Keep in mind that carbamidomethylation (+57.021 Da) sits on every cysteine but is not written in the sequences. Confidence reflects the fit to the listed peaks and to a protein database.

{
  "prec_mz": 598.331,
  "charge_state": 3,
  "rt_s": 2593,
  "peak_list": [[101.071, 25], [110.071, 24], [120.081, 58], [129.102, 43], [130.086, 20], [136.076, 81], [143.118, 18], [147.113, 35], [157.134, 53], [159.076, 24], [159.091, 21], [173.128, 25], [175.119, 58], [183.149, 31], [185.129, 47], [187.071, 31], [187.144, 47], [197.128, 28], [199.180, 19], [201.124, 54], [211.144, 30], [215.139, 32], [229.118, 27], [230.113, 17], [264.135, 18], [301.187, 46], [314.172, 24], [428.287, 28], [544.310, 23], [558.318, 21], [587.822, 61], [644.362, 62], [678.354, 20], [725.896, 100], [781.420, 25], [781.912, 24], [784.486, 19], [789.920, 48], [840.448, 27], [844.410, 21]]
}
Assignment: LTQYLSLLCERIQR
Match probability: 0.99
Molecular formula: C78H133N23O23S | Calculated mass: 1791.9665 Da | Intensity explained: 50% | Bonds covered: 7 of 13 | Precursor neutral mass: 1791.971 Da | Order not shown by the fragments: L7-Q13
Assignments: Q immonium = 101.071 | Y immonium = 136.076 | int. LS-CO = 173.128 | y1 = 175.119 | a2 = 187.144 | b2-H2O = 197.128 | int. LS = 201.124 | b2 = 215.139 | int. TQ = 230.113 | y8²⁺ = 544.310 | y9²⁺ = 587.822 | y10²⁺ = 644.362 | y11²⁺ = 725.896 | y12²⁺ = 789.920 | y13²⁺ = 840.448 | y6-NH3 = 844.410

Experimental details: Conditions of this sample: run type: standard. The method of fragmentation was HCD. Origin: chemical peptide synthesis.